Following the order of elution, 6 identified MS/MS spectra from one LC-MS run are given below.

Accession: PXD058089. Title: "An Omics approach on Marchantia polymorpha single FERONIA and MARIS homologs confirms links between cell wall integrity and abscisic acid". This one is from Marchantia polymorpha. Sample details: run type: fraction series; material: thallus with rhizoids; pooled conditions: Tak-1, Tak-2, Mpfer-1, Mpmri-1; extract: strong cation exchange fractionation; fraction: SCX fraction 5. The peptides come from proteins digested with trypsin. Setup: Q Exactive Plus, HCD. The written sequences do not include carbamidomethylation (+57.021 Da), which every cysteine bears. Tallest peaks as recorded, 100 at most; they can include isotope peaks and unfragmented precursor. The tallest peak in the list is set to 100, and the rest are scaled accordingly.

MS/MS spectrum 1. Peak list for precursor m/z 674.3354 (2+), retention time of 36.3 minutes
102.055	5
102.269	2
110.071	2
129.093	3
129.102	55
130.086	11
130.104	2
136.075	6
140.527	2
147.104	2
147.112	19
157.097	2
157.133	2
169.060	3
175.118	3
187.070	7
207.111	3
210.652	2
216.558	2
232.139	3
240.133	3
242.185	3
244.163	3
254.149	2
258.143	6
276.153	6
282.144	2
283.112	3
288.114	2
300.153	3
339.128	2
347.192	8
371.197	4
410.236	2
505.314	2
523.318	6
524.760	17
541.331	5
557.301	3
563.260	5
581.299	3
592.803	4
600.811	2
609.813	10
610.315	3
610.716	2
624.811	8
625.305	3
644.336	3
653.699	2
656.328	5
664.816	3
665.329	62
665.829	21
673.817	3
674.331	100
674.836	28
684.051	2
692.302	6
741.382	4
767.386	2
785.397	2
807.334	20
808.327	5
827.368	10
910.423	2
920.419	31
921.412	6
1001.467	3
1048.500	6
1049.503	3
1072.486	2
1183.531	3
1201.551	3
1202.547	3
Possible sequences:
- EGLKLDESEAEK (0.99)
Matched peaks: 674.331 prec²⁺; 665.329 prec-H2O²⁺; 129.102 y1-H2O; 920.419 y8; 674.836 prec²⁺+i; 665.829 prec-H2O²⁺+i; 807.334 y7; 147.112 y1; 524.760 y9²⁺; 130.086 y1-NH3; 609.813 y11²⁺; 347.192 y3; 187.070 b2; 1048.500 y9; 692.302 y6; 258.143 y2-H2O; 276.153 y2; 523.318 b5-H2O; 102.055 a1; 563.260 y5; 541.331 b5; 1202.547 b11+i; 300.153 b3; 242.185 int(LK); 1049.503 y9+i; 1183.531 b11-H2O; 1201.551 b11; 169.060 b2-H2O; 581.299 y10²⁺; 1001.467 b9; 610.315 y11²⁺+i; 785.397 b7; 767.386 b7-H2O; 130.104 y1-H2O+i; 410.236 b4-H2O; 282.144 b3-H2O; 600.811 y11-H2O²⁺

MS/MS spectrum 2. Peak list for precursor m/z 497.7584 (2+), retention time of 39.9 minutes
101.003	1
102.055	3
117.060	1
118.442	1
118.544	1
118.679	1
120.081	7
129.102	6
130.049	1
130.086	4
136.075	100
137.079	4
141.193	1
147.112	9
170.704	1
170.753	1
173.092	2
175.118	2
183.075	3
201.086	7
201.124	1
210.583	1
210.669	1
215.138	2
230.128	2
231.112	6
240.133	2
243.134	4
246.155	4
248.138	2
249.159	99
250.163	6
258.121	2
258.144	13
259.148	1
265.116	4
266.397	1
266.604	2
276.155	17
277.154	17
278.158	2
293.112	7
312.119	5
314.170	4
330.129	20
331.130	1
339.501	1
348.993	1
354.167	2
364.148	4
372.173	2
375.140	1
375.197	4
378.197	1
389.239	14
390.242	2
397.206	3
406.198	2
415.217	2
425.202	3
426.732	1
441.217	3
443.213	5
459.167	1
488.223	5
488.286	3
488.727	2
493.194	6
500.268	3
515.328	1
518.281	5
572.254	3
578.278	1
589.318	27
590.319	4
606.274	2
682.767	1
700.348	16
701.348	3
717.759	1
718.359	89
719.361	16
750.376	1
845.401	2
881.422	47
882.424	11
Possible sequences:
- LYEAEIEK (0.99)
Matched peaks: 136.075 immonium Y; 249.159 a2; 718.359 y6; 881.422 y7; 589.318 y5; 330.129 int(EAE); 277.154 b2; 276.155 y2; 700.348 y6-H2O; 719.361 y6+i; 389.239 y3; 258.144 y2-H2O; 882.424 y7+i; 147.112 y1; 293.112 int(YE); 201.086 int(EA); 250.163 a2+i; 493.194 int(YEAE); 129.102 y1-H2O; 518.281 y4; 443.213 int(EAEI); 312.119 int(EAE-H2O); 314.170 int(AEI); 590.319 y5+i; 137.079 immonium Y+i; 243.134 int(EI); 364.148 int(YEA); 265.116 int(YE-CO); 130.086 y1-NH3; 102.055 immonium E; 441.217 y7²⁺; 701.348 y6-H2O+i; 500.268 y4-H2O; 183.075 int(EA-H2O); 173.092 int(EA-CO); 406.198 b3; 372.173 int(EIE); 606.274 b5; 215.138 int(EI-CO); 354.167 int(EIE-H2O); 390.242 y3+i; 278.158 b2+i; 331.130 int(EAE)+i; 578.278 a5; 259.148 y2-H2O+i

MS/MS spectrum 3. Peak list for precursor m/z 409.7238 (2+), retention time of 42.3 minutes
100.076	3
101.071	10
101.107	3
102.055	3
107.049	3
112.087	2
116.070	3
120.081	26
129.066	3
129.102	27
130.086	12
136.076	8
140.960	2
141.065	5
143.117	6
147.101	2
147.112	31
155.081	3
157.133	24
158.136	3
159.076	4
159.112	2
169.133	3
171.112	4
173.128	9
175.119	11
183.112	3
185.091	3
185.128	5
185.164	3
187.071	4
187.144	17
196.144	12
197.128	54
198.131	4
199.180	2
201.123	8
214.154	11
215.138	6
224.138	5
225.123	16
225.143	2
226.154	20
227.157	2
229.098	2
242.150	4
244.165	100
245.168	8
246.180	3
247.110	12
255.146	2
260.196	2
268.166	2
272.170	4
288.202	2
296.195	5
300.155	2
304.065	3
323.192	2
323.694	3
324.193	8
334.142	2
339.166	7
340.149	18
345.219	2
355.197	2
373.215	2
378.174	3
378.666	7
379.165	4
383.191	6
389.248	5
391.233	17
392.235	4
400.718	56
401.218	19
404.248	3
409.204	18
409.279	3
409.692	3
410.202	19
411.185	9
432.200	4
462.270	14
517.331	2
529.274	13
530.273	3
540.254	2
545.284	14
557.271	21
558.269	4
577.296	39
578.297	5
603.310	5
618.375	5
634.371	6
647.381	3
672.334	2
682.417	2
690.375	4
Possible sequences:
- QLDAFPK (0.99)
Matched peaks: 244.165 y2; 400.718 prec-H2O²⁺; 577.296 y5; 147.112 y1; 129.102 y1-H2O; 120.081 immonium F; 557.271 b5-H2O; 226.154 y2-H2O; 401.218 prec-H2O²⁺+i; 340.149 b3-NH3; 391.233 y3; 225.123 b2-NH3; 462.270 y4; 130.086 y1-NH3; 214.154 a2; 101.071 a1; 245.168 y2+i; 339.166 b3-H2O; 224.138 b2-H2O; 578.297 y5+i; 690.375 y6; 159.076 int(DA-CO); 558.269 b5-H2O+i; 187.071 int(DA); 392.235 y3+i; 242.150 b2; 101.107 immonium K; 300.155 int(LDA); 227.157 y2-H2O+i; 225.143 b2-H2O+i; 672.334 b6

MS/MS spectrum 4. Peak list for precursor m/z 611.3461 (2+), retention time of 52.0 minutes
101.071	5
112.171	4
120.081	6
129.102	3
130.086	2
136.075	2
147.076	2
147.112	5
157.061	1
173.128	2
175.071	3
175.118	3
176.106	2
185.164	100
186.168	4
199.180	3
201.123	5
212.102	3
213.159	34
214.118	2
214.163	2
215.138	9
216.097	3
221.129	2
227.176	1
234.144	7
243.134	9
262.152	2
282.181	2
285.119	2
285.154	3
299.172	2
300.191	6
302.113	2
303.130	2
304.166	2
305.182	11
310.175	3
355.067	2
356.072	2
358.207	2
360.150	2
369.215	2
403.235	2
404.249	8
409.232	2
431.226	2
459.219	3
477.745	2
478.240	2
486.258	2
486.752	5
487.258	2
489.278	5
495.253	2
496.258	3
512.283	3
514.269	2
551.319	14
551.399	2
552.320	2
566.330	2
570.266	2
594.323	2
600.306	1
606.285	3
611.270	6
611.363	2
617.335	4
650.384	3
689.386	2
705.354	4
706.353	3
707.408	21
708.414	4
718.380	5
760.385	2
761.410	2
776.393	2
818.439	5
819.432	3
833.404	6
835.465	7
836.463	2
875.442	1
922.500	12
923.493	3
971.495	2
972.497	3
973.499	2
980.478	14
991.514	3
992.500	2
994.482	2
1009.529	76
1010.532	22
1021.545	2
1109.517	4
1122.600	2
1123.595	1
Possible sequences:
- VISSQGVFVASK (0.99)
Matched peaks: 185.164 a2; 1009.529 y10; 213.159 b2; 1010.532 y10+i; 707.408 y7; 551.319 y5; 922.500 y9; 305.182 y3; 404.249 y4; 835.465 y8; 234.144 y2; 300.191 b3; 120.081 immonium F; 818.439 b8; 101.071 immonium Q; 201.123 int(IS); 147.112 y1; 186.168 a2+i; 708.414 y7+i; 129.102 y1-H2O; 650.384 y6; 175.071 int(SS); 991.514 y10-H2O; 285.154 int(QGV); 216.097 int(SQ); 496.258 y10-H2O²⁺; 304.166 int(GVF); 173.128 int(IS-CO); 409.232 y8-H2O²⁺; 992.500 y10-NH3; 303.130 int(SSQ); 285.119 int(SSQ-H2O); 130.086 y1-NH3; 403.235 int(GVFV); 360.150 int(SSQG); 147.076 int(SS-CO); 836.463 y8+i; 282.181 b3-H2O; 552.320 y5+i; 369.215 b4-H2O; 214.163 b2+i; 157.061 int(SS-H2O)

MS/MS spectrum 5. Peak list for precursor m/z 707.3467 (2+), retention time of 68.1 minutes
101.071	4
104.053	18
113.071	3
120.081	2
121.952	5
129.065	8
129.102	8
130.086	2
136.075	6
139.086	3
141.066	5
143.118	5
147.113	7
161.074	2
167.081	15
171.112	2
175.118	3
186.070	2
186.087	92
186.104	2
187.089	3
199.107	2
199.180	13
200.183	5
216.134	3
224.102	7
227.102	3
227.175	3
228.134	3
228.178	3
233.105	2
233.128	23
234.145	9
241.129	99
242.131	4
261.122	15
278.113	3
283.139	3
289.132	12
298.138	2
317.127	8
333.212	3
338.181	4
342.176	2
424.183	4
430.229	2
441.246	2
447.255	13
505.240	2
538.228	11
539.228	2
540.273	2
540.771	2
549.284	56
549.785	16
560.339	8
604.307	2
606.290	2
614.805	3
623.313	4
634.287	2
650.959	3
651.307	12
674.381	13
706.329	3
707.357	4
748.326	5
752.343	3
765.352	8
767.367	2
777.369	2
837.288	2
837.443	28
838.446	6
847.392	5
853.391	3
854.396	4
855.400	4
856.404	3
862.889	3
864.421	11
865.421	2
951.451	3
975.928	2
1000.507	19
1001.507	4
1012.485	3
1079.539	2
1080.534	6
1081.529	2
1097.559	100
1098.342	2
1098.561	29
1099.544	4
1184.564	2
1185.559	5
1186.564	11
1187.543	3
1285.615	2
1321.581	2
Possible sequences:
- GAGMPYYNINVSK (0.99)
Matched peaks: 1097.559 y9; 186.087 b3; 549.284 y9²⁺; 1098.561 y9+i; 837.443 y7; 233.128 int(PY-CO); 1000.507 y8; 104.053 immonium M; 549.785 y9²⁺+i; 261.122 int(PY); 447.255 y4; 674.381 y6; 651.307 int(PYYNI); 289.132 a4; 538.228 int(PYYN); 234.145 y2; 129.102 y1-H2O; 317.127 b4; 129.065 b2; 765.352 int(PYYNIN); 560.339 y5; 147.113 y1; 838.446 y7+i; 136.075 immonium Y; 1080.534 y9-NH3; 101.071 a2; 424.183 int(PYY); 1001.507 y8+i; 228.134 int(NI); 333.212 y3; 187.089 b3+i; 614.805 y10²⁺; 216.134 y2-H2O; 278.113 int(YN); 130.086 y1-NH3; 430.229 y4-NH3; 1081.529 y9-NH3+i; 539.228 int(PYYN)+i; 606.290 y10-NH3²⁺; 342.176 int(NIN); 540.273 y9-H2O²⁺; 1079.539 y9-H2O; 505.240 int(YNIN); 540.771 y9-H2O²⁺+i; 1285.615 y11; 441.246 int(NINV)

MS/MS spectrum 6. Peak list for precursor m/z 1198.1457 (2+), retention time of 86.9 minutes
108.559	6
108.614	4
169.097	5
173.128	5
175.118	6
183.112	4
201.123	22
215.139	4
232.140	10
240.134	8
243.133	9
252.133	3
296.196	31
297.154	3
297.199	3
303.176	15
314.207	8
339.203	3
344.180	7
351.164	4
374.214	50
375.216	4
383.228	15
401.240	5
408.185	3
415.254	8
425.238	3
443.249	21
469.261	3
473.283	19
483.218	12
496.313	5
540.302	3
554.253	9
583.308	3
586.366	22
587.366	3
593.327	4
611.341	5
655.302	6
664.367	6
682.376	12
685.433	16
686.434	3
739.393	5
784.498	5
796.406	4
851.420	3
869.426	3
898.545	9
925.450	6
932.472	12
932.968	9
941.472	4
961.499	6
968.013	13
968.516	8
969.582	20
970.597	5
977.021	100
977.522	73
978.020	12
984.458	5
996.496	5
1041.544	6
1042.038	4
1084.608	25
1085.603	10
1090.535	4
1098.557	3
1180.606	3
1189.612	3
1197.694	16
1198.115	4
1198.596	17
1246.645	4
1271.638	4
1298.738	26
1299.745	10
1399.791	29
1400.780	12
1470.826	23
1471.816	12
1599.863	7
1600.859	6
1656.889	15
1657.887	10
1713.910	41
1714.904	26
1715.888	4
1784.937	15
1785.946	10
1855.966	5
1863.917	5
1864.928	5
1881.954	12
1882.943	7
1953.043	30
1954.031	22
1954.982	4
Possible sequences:
- VTIEPAAGGEATTLDANVVLVAAGR (0.99)
Matched peaks: 977.021 y21²⁺; 977.522 y21²⁺+i; 374.214 y4; 1713.910 y18; 296.196 b3-H2O; 1953.043 y21; 1399.791 y14; 1714.904 y18+i; 1298.738 y13; 1084.608 y11; 1470.826 y15; 586.366 y6; 201.123 b2; 1954.031 y21+i; 443.249 b4; 969.582 y10; 473.283 y5; 685.433 y7; 1656.889 y17; 1784.937 y19; 303.176 y3; 968.013 y21-H2O²⁺; 978.020 y21²⁺+2i; 483.218 int(PAAGGE); 682.376 b7; 1299.745 y13+i; 232.140 y2; 1657.887 y17+i; 1085.603 y11+i; 1785.946 y19+i; 898.545 y9; 243.133 int(IE); 240.134 int(PAA); 415.254 a4; 968.516 y21-H2O²⁺+i; 314.207 b3; 1599.863 y16; 344.180 int(TIE); 1041.544 y22²⁺; 175.118 y1; 664.367 b7-H2O; 1600.859 y16+i; 784.498 y8; 611.341 b6; 739.393 b8; 173.128 a2; 1855.966 y20; 169.097 int(PA); 996.496 b11; 1042.038 y22²⁺+i; 375.216 y4+i; 183.112 b2-H2O; 215.139 int(TI); 593.327 b6-H2O; 425.238 b4-H2O; 297.154 int(PAAG); 686.434 y7+i; 297.199 b3-H2O+i; 587.366 y6+i; 540.302 b5